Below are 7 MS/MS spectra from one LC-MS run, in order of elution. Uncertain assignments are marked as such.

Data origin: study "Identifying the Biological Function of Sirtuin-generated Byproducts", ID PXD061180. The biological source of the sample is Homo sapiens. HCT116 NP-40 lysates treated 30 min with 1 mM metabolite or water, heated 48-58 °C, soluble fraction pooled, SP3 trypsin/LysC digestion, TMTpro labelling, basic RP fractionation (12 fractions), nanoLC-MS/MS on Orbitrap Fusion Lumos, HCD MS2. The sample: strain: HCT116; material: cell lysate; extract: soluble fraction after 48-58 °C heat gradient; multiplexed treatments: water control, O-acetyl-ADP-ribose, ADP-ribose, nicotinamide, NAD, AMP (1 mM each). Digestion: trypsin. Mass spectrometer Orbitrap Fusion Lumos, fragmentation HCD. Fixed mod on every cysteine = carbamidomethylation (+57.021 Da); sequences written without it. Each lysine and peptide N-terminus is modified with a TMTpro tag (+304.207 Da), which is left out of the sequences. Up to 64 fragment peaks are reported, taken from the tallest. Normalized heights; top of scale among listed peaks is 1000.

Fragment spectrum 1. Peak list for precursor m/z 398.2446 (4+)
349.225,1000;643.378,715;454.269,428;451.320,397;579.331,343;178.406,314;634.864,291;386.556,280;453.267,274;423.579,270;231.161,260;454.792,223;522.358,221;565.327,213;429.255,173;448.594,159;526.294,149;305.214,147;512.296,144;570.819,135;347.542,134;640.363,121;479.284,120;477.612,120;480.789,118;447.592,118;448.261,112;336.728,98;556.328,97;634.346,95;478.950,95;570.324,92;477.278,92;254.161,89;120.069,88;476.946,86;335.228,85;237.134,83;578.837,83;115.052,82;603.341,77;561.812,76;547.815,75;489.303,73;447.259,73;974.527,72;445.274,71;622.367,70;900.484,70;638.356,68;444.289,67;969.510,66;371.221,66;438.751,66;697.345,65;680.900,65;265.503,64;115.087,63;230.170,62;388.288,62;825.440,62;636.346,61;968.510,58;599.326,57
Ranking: {"RPRPPCAK": "99%"}
Explained peaks:
b1(2+): 231.161
tag ion: 305.214
b3-NH3(2+): 349.225
y5(2+): 438.751
y1: 451.320
b5(2+): 454.792
y2: 522.358
b6-NH3(2+): 526.294
b7-NH3(2+): 561.812
y7(2+): 565.327
b7(2+): 570.324

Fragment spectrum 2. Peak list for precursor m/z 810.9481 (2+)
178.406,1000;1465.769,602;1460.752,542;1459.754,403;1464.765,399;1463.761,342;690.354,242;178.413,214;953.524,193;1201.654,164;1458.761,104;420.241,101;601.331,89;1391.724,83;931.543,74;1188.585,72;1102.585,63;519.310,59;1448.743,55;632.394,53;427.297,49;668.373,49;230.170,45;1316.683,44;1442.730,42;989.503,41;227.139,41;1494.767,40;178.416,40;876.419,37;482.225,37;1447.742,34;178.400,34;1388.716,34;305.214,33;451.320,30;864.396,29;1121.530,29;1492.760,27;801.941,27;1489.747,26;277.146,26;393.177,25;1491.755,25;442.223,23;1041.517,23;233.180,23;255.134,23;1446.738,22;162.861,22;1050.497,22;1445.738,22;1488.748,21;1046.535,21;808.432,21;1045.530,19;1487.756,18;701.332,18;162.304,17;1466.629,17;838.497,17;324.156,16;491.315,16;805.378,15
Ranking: {"DVIIADCGK with a sodium ion in place of a proton (+21.982 Da); the site is not settled": "90%"}
Explained peaks:
tag ion: 305.214
b1: 420.241
y1: 451.320
a2: 491.315
b2: 519.310
y8(2+): 601.331
b3: 632.394
y3: 668.373
precursor-H2O(2+): 801.941
y4: 805.378
y5: 876.419
b6: 953.524
y6: 989.503
y7: 1102.585
y8: 1201.654

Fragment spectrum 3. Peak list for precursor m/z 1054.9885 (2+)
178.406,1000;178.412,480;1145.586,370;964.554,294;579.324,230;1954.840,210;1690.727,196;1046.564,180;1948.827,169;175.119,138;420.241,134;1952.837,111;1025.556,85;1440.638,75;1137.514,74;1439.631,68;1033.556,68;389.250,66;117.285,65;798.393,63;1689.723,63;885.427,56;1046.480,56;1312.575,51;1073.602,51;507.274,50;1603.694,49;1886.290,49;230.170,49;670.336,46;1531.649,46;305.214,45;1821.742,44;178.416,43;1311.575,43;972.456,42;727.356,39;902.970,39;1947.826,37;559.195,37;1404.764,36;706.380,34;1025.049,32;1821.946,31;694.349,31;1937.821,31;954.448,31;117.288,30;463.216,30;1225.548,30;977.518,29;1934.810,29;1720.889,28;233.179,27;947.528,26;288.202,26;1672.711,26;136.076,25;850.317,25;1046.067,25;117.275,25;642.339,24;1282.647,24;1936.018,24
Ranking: {"DSYGASSPWCDYQLR": "99%"}
Explained peaks:
immonium Y: 136.076
y1: 175.119
y2: 288.202
tag ion: 305.214
b1: 420.241
b2: 507.274
PWCD internal: 559.195
y4: 579.324
a3: 642.339
b3: 670.336
y5: 694.349
b4: 727.356
b5: 798.393
PWCDYQ internal: 850.317
b6: 885.427
b7-H2O: 954.448
b7: 972.456
precursor-NH3(2+): 1046.480
y8: 1137.514
y10: 1311.575
y10 iso1: 1312.575
y12: 1439.631
y12 iso1: 1440.638
y14-NH3: 1672.711
y14: 1689.723

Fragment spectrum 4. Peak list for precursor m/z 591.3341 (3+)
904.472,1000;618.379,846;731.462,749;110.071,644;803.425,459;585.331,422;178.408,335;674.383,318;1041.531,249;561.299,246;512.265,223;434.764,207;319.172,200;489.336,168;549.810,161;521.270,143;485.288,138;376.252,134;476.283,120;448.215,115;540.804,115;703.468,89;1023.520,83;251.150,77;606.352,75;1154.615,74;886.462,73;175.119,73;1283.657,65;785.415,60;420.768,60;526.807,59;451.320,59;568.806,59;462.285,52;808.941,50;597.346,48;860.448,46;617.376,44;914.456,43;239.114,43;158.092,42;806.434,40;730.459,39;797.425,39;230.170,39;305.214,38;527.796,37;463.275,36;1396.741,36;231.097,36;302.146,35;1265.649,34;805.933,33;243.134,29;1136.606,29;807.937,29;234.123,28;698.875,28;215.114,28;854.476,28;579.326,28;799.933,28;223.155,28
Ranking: {"ALELHTELLESGR": "99%"}
Explained peaks:
immonium H: 110.071
y1-NH3: 158.092
y1: 175.119
y2-NH3: 215.114
LH-CO internal: 223.155
TE internal: 231.097
HT internal: 239.114
LE internal: 243.134
LH internal: 251.150
y3-NH3: 302.146
tag ion: 305.214
y3: 319.172
b1: 376.252
b5(2+): 434.764
y4: 448.215
b6-H2O(2+): 476.283
b6(2+): 485.288
b2: 489.336
y9-H2O(2+): 512.265
y9(2+): 521.270
b7-H2O(2+): 540.804
b7(2+): 549.810
y5: 561.299
y10-H2O(2+): 568.806
precursor-H2O(3+): 585.331
b8-H2O(2+): 597.346
b8(2+): 606.352
b3: 618.379
y6: 674.383
y12(2+): 698.875
a4: 703.468
b4: 731.462
y7-H2O: 785.415
y7: 803.425
y8-H2O: 886.462
y8: 904.472
y9-H2O: 1023.520
y9: 1041.531
y10-H2O: 1136.606
y10: 1154.615
y11-H2O: 1265.649
y11: 1283.657
y12: 1396.741

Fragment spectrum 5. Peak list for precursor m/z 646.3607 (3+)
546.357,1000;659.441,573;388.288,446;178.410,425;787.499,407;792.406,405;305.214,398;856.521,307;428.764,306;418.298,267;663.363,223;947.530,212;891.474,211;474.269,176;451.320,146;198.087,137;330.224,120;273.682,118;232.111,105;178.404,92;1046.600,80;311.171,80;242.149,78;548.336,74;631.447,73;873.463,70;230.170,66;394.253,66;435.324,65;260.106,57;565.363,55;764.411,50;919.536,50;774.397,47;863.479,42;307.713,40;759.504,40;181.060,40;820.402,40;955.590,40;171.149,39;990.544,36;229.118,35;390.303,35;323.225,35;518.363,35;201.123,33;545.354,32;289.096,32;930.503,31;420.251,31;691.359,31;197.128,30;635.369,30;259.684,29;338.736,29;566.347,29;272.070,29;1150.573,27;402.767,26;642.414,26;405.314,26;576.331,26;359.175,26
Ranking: {"LQIQCVVED[Dehydrated]DK": "60%", "LQIQCVVEDD[Dehydrated]K": "25%"}
Explained peaks for the leading candidate:
VE-CO internal: 201.123
VE internal: 229.118
CV-CO internal: 232.111
QI internal: 242.149
CV internal: 260.106
QC internal: 289.096
tag ion: 305.214
CVV internal: 359.175
a1: 390.303
b1: 418.298
y1: 451.320
a2: 518.363
b2: 546.357
y2-H2O: 548.336
y2: 566.347
a3: 631.447
b3-NH3: 642.414
b3: 659.441
y3: 663.363
a4: 759.504
y4-H2O: 774.397
b4: 787.499
y4: 792.406
y5-H2O: 873.463
y5: 891.474
a5: 919.536
b5-NH3: 930.503
b5: 947.530
y6: 990.544
b6: 1046.600
y7: 1150.573

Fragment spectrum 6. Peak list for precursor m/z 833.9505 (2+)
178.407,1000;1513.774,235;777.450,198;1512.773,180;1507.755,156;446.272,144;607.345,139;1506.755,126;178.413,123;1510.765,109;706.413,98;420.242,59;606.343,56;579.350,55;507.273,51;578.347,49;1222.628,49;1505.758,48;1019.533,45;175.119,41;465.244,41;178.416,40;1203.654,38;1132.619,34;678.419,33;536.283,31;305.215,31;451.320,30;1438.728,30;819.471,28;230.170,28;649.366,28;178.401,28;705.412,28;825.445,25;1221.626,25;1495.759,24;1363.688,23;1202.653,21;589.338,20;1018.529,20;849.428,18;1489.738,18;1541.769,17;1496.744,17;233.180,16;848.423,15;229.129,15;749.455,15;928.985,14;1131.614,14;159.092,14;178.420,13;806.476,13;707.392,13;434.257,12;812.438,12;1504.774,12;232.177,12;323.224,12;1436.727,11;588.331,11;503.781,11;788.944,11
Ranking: {"CAIGLWTDISAR": "80%"}
Explained peaks:
immonium W: 159.092
y1: 175.119
y2-NH3: 229.129
tag ion: 305.215
y4: 446.272
b1: 465.244
b2: 536.283
b3: 649.366
b5: 819.471
y7: 848.423
y9: 1018.529
y10: 1131.614
y11: 1202.653
b8: 1221.626

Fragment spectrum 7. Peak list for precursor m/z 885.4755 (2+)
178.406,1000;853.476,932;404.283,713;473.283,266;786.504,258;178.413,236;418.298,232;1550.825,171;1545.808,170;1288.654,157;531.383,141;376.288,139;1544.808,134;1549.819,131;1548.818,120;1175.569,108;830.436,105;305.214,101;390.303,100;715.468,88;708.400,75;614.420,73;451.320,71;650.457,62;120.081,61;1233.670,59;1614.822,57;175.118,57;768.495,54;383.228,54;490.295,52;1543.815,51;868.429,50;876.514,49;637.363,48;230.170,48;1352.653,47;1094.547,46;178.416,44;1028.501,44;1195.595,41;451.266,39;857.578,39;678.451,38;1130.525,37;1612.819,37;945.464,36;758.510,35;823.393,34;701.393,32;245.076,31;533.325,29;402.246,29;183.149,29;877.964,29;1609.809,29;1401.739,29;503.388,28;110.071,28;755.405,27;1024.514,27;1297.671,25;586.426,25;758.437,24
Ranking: {"IIFM[Oxidation]DEIDAIGGR": "99%"}
Explained peaks:
immonium F: 120.081
y1: 175.118
tag ion: 305.214
a1: 390.303
y4: 402.246
b1: 418.298
y5: 473.283
a2: 503.388
b2: 531.383
a3: 650.457
b3: 678.451
y7: 701.393
y8: 830.436
precursor-CH4SO(2+): 853.476
b5-CH4SO: 876.514
y9: 945.464
y10-CH4SO: 1028.501
y11-CH4SO: 1175.569
b8-CH4SO: 1233.670
y12-CH4SO: 1288.654
b8: 1297.671
y12: 1352.653